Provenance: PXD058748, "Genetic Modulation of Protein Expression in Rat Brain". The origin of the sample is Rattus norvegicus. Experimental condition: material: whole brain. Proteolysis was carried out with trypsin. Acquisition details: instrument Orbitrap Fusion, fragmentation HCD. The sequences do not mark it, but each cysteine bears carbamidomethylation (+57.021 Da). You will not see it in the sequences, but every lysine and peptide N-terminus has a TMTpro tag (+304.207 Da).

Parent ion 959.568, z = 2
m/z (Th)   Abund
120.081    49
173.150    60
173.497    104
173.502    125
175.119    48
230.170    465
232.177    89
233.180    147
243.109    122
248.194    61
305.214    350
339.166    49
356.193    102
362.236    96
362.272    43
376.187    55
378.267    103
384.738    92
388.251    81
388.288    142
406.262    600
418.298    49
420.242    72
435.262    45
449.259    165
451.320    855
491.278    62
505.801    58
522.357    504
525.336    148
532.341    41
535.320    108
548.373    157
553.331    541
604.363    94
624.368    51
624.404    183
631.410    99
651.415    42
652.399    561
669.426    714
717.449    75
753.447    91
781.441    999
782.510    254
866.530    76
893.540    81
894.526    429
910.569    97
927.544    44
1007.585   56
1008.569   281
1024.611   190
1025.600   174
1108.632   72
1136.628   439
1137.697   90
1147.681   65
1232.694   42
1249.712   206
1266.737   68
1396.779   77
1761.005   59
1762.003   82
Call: TFVEINQIFAK
Assignment confidence: 99%
Alternative assignments: n/a
Modifications: only the fixed ones
Formula: C78[13C]14H146N16[15N]4O23
Monoisotopic mass: 1917.1221 Da
Explained intensity: 74%
Cleavages seen: 10 of 10
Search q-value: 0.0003
Observed mass: 1917.121 Da
Order not shown by the fragments: none
Peak assignments: 120.081 imm(F); 243.109 NQ internal; 305.214 tag ion; 356.193 INQ internal; 376.187 FVE internal; 378.267 a1; 406.262 b1; 451.320 y1; 522.357 y2; 525.336 a2; 535.320 b2-18; 553.331 b2; 624.404 a3; 651.415 y3-18; 652.399 b3; 669.426 y3; 753.447 a4; 781.441 b4; 782.510 y4; 866.530 a5; 893.540 y5-17; 894.526 b5; 910.569 y5; 1007.585 y6-17; 1008.569 b6; 1024.611 y6; 1108.632 a7; 1136.628 b7; 1137.697 y7; 1232.694 b8-17; 1249.712 b8; 1266.737 y8; 1396.779 b9